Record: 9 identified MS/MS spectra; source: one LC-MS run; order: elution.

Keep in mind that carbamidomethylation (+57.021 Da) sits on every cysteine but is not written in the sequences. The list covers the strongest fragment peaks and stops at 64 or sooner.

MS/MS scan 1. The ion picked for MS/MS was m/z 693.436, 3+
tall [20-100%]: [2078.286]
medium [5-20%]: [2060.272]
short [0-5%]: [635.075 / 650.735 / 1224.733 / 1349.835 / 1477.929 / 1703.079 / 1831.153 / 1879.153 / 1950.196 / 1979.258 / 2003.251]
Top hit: KAGAAKAKKPAGAAKKPKKATG
Reliability: 0.90
Matched intensity: 94%
Organism: Homo sapiens
Matched peaks:
  1224.733 y13
  1879.153 y20
  1950.196 y21
  650.735 y21+++
  1349.835 b15
  1477.929 b16
  1703.079 b18
  1831.153 b19
  2003.251 b21
  2078.286 precursor

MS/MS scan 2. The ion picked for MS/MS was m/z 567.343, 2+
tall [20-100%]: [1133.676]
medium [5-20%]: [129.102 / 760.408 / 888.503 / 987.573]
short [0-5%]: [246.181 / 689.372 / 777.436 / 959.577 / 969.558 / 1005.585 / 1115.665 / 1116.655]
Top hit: RVFTGQAKVK
Reliability: 0.90
Matched intensity: 94%
Organism: Homo sapiens
Matched peaks:
  246.181 y2
  689.372 b6
  760.408 b7
  888.503 b8
  987.573 b9
  129.102 y1-H2O
  969.558 b9-H2O
  959.577 a9
  1133.676 precursor

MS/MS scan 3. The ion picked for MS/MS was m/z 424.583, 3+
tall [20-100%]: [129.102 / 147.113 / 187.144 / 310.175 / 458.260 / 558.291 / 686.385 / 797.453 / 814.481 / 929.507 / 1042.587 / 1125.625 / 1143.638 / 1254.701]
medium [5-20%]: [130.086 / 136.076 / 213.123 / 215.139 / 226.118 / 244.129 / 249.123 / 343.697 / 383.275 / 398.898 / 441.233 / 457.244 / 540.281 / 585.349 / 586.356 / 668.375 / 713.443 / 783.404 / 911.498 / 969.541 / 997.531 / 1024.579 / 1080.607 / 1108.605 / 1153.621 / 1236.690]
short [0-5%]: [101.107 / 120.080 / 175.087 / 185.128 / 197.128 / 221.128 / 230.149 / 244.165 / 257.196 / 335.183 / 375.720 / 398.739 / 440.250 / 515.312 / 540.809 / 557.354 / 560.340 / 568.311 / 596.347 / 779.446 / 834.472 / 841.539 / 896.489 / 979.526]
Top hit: KTIDKKTFYK
Reliability: 0.99
Matched intensity: 78%
Organism: Homo sapiens
Matched peaks:
  147.113 y1
  310.175 y2
  457.244 y3
  558.291 y4
  686.385 y5
  343.697 y5++
  814.481 y6
  929.507 y7
  1042.587 y8
  1143.638 y9
  230.149 b2
  458.260 b4
  586.356 b5
  1125.625 b9
  129.102 y1-H2O
  130.086 y1-NH3
  540.281 y4-H2O
  668.375 y5-H2O
  335.183 y5-NH3++
  797.453 y6-NH3
  398.739 y6-H2O++
  911.498 y7-H2O
  1024.579 y8-H2O
  213.123 b2-NH3
  440.250 b4-H2O
  441.233 b4-NH3
  1108.605 b9-NH3
  101.107 a1
  187.144 internal-TI-CO
  197.128 internal-TI-H2O
  215.139 internal-TI
  221.128 internal-TF-CO
  244.129 internal-DK
  249.123 internal-TF
  257.196 internal-KK
  120.080 immonium F
  136.076 immonium Y

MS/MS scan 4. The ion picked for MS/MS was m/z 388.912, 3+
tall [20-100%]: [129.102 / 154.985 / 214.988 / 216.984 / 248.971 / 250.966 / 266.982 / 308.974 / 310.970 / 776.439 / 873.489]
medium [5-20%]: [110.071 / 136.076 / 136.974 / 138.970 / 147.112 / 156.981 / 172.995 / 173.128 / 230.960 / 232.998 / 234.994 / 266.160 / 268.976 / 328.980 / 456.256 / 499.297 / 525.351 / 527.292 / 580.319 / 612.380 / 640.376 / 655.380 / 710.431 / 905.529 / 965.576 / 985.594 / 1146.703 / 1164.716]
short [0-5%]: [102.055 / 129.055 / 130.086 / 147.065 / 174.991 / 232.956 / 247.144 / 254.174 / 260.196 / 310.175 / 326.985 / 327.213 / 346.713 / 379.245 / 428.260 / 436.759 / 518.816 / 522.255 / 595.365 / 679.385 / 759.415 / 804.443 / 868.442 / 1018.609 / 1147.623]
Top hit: RVAEALHKLK
Reliability: 0.90
Matched intensity: 17%
Organism: Homo sapiens
Matched peaks:
  147.112 y1
  260.196 y2
  525.351 y4
  327.213 b3
  456.256 b4
  527.292 b5
  640.376 b6
  905.529 b8
  1018.609 b9
  129.102 y1-H2O
  130.086 y1-NH3
  428.260 a4
  499.297 a5
  612.380 a6
  1164.716 precursor
  102.055 immonium E
  110.071 immonium H

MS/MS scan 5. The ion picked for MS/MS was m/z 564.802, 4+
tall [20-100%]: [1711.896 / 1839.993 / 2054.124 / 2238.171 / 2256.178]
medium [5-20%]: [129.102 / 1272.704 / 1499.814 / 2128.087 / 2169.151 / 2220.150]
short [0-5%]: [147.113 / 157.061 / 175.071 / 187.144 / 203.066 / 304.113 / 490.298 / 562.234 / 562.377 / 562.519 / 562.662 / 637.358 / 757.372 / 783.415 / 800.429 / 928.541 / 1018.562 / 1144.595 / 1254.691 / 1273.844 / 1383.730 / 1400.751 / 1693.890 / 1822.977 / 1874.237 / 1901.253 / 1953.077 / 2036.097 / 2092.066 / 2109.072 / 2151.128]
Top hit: SDTIKPDVQKSKEYFSKQK
Reliability: 0.99
Matched intensity: 77%
Organism: Homo sapiens
Matched peaks:
  147.113 y1
  490.298 y4
  800.429 y6
  1144.595 y9
  1400.751 y11
  1499.814 y12
  1711.896 y14
  1839.993 y15
  1953.077 y16
  2054.124 y17
  2169.151 y18
  203.066 b2
  304.113 b3
  757.372 b7
  129.102 y1-H2O
  1254.691 y10-H2O
  1383.730 y11-NH3
  1693.890 y14-H2O
  1822.977 y15-NH3
  2036.097 y17-H2O
  1018.562 y17-H2O++
  2151.128 y18-H2O
  2092.066 b18-H2O
  175.071 a2
  2256.178 precursor

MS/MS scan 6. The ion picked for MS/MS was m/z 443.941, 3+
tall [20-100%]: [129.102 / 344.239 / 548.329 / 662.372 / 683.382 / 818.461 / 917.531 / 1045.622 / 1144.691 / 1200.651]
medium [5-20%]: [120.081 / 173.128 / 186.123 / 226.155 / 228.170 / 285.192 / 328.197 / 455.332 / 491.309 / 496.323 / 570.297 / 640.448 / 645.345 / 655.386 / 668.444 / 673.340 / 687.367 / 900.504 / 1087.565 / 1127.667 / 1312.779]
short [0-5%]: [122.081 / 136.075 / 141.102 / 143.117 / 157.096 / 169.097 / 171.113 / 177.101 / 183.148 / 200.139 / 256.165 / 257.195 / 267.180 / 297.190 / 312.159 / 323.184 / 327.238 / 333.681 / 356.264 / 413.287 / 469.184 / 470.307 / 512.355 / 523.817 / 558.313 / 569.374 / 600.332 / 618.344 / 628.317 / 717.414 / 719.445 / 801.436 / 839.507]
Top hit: GKVKVGVNGFGRI-[Amidated]
Reliability: 0.99
Matched intensity: 69%
Organism: Homo sapiens
Matched peaks:
  344.239 y3
  491.309 y4
  548.329 y5
  662.372 y6
  818.461 y8
  917.531 y9
  1045.622 y10
  1144.691 y11
  186.123 b2
  285.192 b3
  413.287 b4
  512.355 b5
  569.374 b6
  668.444 b7
  839.507 b9
  645.345 y6-NH3
  801.436 y8-NH3
  900.504 y9-NH3
  1127.667 y11-NH3
  169.097 b2-NH3
  267.180 b3-H2O
  257.195 a3
  640.448 a7
  129.102 internal-VG-CO
  157.096 internal-VG
  228.170 internal-KV
  256.165 internal-VGV
  327.238 internal-VKV
  356.264 internal-KVK
  455.332 internal-KVKV
  120.081 immonium F

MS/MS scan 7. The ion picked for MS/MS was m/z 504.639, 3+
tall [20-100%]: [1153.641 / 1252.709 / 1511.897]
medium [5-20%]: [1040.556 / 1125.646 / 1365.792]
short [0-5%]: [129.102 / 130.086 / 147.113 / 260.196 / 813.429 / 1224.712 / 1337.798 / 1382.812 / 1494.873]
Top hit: RVRNATDAVGIVLK
Reliability: 0.90
Matched intensity: 98%
Organism: Homo sapiens
Matched peaks:
  147.113 y1
  260.196 y2
  813.429 b7
  1040.556 b10
  1153.641 b11
  1252.709 b12
  1365.792 b13
  129.102 y1-H2O
  130.086 y1-NH3
  1337.798 y13-H2O
  1125.646 a11
  1224.712 a12
  1511.897 precursor

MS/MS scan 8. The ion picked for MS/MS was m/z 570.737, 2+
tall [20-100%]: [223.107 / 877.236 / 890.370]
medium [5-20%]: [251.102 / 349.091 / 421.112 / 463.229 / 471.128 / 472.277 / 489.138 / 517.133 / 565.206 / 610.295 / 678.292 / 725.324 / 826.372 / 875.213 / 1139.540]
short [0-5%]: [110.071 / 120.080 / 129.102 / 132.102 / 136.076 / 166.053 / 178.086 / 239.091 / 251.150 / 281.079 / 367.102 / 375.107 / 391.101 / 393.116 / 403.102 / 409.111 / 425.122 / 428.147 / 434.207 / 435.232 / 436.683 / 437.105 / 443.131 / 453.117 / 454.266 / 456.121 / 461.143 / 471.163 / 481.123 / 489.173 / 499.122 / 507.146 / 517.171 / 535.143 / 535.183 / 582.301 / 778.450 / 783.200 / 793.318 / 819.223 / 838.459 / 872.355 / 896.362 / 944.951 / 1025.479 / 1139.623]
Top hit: SYPDIHFDM[Oxidation]
Reliability: 0.99
Matched intensity: 57%
Organism: Homo sapiens
Matched peaks:
  166.053 y1
  281.079 y2
  428.147 y3
  565.206 y4
  678.292 y5
  793.318 y6
  890.370 y7
  251.102 b2
  826.372 y7-CH4SO
  872.355 y7-H2O
  436.683 y7-H2O++
  223.107 a2
  251.150 internal-IH
  463.229 internal-PDIH
  610.295 internal-PDIHF
  725.324 internal-PDIHFD
  110.071 immonium H
  120.080 immonium F
  136.076 immonium Y

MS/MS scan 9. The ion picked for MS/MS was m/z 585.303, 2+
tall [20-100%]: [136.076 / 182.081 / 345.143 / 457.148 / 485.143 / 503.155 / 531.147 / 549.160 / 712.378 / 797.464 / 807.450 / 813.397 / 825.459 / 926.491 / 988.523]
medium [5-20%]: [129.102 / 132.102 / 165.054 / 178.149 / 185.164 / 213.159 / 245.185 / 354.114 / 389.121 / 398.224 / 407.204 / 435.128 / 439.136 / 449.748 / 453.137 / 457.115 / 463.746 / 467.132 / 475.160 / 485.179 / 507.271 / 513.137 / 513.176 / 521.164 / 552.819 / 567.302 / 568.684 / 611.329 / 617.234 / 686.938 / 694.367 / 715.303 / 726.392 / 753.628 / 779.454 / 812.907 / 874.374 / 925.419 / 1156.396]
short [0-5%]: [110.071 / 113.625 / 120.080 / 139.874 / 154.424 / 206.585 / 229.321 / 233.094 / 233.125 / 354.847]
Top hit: VLFHNTIYY
Reliability: 0.99
Matched intensity: 43%
Organism: Homo sapiens
Matched peaks:
  182.081 y1
  345.143 y2
  213.159 b2
  611.329 b5
  712.378 b6
  825.459 b7
  988.523 b8
  694.367 b6-H2O
  807.450 b7-H2O
  185.164 a2
  797.464 a7
  110.071 immonium H
  120.080 immonium F
  136.076 immonium Y

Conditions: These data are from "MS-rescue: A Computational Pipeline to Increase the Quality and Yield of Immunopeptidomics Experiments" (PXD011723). Species sampled: Homo sapiens. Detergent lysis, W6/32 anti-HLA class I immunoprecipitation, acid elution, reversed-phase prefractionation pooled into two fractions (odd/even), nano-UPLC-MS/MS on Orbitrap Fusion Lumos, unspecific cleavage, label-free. The experiment did not involve protease digestion of the sample. Source instrument: Orbitrap Fusion Lumos.